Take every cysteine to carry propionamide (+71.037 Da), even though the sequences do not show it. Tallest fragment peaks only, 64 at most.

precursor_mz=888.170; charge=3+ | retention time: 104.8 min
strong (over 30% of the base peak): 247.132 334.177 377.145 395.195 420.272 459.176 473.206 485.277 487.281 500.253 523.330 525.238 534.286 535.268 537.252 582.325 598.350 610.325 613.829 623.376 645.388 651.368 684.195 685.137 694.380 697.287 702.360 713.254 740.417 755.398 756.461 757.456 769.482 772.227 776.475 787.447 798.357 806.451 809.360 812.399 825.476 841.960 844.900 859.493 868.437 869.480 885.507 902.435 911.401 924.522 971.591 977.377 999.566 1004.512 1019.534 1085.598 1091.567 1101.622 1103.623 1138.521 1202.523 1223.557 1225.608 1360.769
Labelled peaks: y7 at 787.447, y9 +LA at 971.591, b3 +YLG at 334.177, b5 +LY at 610.325, y11-NH3^2 at 598.350, b7-H2O at 806.451, b10-H2O at 1103.623, a5 at 582.325
Top candidate: YLGLYTILPSELSLQLAEVALDLK - 60%
Precursor neutral mass: 2661.488 Da

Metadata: This sample is of Homo sapiens origin. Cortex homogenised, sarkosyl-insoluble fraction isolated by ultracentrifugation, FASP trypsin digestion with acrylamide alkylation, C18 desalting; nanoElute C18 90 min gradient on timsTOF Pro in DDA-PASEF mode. Proteolytic enzyme: trypsin. Run on timsTOF Pro.